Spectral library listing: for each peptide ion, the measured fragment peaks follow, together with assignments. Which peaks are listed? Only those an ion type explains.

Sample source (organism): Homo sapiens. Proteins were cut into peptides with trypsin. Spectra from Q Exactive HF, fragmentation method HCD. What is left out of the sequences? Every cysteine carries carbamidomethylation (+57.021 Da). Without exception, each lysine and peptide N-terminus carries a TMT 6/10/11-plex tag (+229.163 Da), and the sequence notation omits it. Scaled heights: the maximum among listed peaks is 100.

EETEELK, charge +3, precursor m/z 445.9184
230.170 = 41 intact tag / 331.217 = 13 a1 /
359.212 = 29 b1 / 359.248 = 3 y1-NH3 /
376.275 = 100 y1 / 460.260 = 19 a2 /
488.255 = 42 b2 / 489.359 = 35 y2 /
561.308 = 12 a3 / 571.292 = 26 b3-H2O /
589.303 = 24 b3 / 600.392 = 9 y3-H2O /
618.402 = 12 y3 / 690.350 = 19 a4 /
700.335 = 4 b4-H2O / 718.345 = 31 b4 /
819.392 = 6 a5 / 847.387 = 10 b5
P(correct): 0.99

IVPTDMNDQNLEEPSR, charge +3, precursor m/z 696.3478
158.092 = 6 y1-NH3 / 175.119 = 25 y1 /
185.092 = 6 internal-PS / 230.170 = 46 intact tag /
245.124 = 8 y2-NH3 / 296.124 = 7 internal-PTD-H2O /
314.134 = 8 internal-PTD / 315.259 = 20 a1 /
342.177 = 21 y3-NH3 / 343.254 = 61 b1 /
359.203 = 62 y3 / 414.327 = 10 a2 /
442.322 = 100 b2 / 470.236 = 8 y4-H2O /
488.246 = 24 y4 / 599.279 = 8 y5-H2O /
617.289 = 27 y5 / 640.422 = 9 b4 /
730.372 = 18 y6 / 755.450 = 74 b5 /
844.415 = 17 y7 / 886.490 = 9 b6 /
955.446 = 7 y8-NH3
P(correct): 0.99

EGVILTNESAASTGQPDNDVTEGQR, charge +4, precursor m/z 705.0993
158.092 = 6 y1-NH3 / 159.076 = 12 internal-SA /
171.076 = 6 internal-ST-H2O / 175.119 = 18 y1 /
185.092 = 7 internal-PD-CO / 186.087 = 8 internal-GQ /
189.087 = 7 internal-ST / 213.087 = 13 internal-PD /
216.098 = 11 internal-TN / 226.082 = 8 internal-NE-H2O /
230.170 = 17 intact tag / 244.093 = 10 internal-NE /
327.130 = 6 internal-PDN / 359.212 = 5 b1 /
360.199 = 25 y3 / 416.234 = 13 b2 /
442.157 = 17 internal-PDND / 487.308 = 20 a3 /
489.241 = 10 y4 / 515.303 = 74 b3 /
590.289 = 36 y5 / 600.392 = 9 a4 /
628.387 = 100 b4 / 689.357 = 29 y6 /
741.470 = 43 b5 / 804.385 = 11 y7 /
824.507 = 8 b6-H2O / 842.518 = 18 b6 /
918.427 = 24 y8 / 956.562 = 6 b7 /
1033.455 = 12 y9 / 1130.507 = 32 y10
P(correct): 0.99

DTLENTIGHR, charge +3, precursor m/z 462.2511
110.072 = 26 Imm-H / 158.092 = 14 y1-NH3 /
167.093 = 12 internal-GH-CO / 175.119 = 65 y1 /
195.088 = 31 internal-GH / 230.170 = 10 intact tag /
295.151 = 8 y2-NH3 / 312.178 = 10 y2 /
345.197 = 42 b1 / 352.172 = 14 y3-NH3 /
369.199 = 78 y3 / 418.250 = 34 a2 /
428.234 = 10 b2-H2O / 446.245 = 100 b2 /
482.283 = 33 y4 / 531.334 = 26 a3 /
541.318 = 7 b3-H2O / 559.329 = 54 b3 /
583.331 = 12 y5 / 660.376 = 14 a4 /
680.346 = 6 y6-NH3 / 688.371 = 47 b4 /
697.374 = 11 y6 / 774.419 = 5 a5 /
802.414 = 21 b5 / 885.450 = 5 b6-H2O
P(correct): 0.99

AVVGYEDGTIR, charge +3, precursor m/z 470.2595
112.087 = 3 Imm-R-NH3 / 136.076 = 100 Imm-Y /
158.092 = 9 y1-NH3 / 175.119 = 27 y1 /
230.170 = 34 intact tag / 271.176 = 5 y2-NH3 /
273.212 = 11 a1 / 288.203 = 5 y2 /
301.207 = 40 b1 / 372.281 = 13 a2 /
400.276 = 42 b2 / 428.261 = 4 y4-H2O /
446.272 = 31 y4 / 499.344 = 20 b3 /
556.366 = 47 b4 / 561.299 = 16 y5 /
672.331 = 6 y6-H2O / 690.342 = 8 y6
P(correct): 0.99